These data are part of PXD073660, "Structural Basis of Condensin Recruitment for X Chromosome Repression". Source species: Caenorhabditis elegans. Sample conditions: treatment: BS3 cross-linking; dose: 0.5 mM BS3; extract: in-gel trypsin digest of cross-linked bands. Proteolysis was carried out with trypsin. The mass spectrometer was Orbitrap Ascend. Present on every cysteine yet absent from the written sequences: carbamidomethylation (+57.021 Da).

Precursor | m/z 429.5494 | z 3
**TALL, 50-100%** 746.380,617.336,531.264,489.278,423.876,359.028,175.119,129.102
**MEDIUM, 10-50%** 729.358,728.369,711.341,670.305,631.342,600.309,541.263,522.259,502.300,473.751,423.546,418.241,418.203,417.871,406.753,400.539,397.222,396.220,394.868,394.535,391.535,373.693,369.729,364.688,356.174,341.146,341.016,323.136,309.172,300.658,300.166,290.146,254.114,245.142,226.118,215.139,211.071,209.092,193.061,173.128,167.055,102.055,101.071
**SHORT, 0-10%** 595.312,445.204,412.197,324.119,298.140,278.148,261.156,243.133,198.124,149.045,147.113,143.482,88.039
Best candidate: N(-nh3)KDSIEQAKDR
Probability: 0.90
Elemental formula: C52H87N17O21
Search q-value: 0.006
Taxon: Caenorhabditis elegans
Neutral mass: 1285.626 Da
Peak assignments: {"423.88": "prec-NH3+++", "489.28": "y(4)", "617.34": "y(5)", "746.38": "y(6)", "175.12": "y(1)", "531.26": "y(9)++", "423.55": "prec-H2O+++", "600.31": "y(5)-NH3", "209.09": "b(2)-NH3", "418.24": "y(3)", "473.75": "y(8)++", "300.66": "y(5)-NH3++", "226.12": "b(2)", "341.15": "b(3)", "364.69": "y(6)-H2O++", "522.26": "y(9)-H2O++", "373.69": "y(6)++", "290.15": "y(2)", "102.06": "imm E", "101.07": "imm Q", "300.17": "y(5)-H2O++", "728.37": "y(6)-H2O", "729.36": "y(6)-NH3", "215.14": "internal IE-CO", "309.17": "y(5)++", "245.14": "y(4)++", "323.14": "b(3)-H2O", "541.26": "b(5)", "670.31": "b(6)", "243.13": "internal IE", "595.31": "y(10)++", "88.04": "imm D", "198.12": "a(2)", "324.12": "b(3)-NH3"}